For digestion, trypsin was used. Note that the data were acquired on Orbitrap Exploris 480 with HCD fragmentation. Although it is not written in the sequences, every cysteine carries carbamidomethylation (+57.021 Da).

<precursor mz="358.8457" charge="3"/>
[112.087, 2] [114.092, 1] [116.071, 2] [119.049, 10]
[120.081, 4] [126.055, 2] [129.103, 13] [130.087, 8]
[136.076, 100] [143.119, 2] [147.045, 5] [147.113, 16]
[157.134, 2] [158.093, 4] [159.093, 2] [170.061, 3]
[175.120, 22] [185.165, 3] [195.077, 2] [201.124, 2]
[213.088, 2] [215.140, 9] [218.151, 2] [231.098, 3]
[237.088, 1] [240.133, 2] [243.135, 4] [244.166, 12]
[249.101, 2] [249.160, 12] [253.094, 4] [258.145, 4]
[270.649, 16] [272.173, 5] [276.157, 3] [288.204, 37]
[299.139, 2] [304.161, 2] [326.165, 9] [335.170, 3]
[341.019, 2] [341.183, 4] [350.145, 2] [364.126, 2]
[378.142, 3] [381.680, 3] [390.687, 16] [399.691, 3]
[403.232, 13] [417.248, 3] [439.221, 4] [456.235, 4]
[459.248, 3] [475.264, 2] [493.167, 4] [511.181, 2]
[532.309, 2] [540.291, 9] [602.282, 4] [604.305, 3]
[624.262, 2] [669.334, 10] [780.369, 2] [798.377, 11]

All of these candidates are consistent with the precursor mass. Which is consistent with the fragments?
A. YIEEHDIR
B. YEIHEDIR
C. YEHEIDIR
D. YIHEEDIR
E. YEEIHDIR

A

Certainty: 99%
Ion assignments: 175.12 is y1 | 288.20 is y2 | 403.23 is y3 | 540.29 is y4 | 270.65 is y4^2 | 669.33 is y5 | 335.17 is y5^2 | 798.38 is y6 | 399.69 is y6^2 | 456.24 is y7^2 | 158.09 is y1-NH3 | 326.17 is y5-H2O^2 | 780.37 is y6-H2O | 390.69 is y6-H2O^2 | 249.16 is a2 | 215.14 is int IE-CO | 243.14 is int IE | 253.09 is int HD | 511.18 is int EEHD | 112.09 is imm. R-NH3 | 136.08 is imm. Y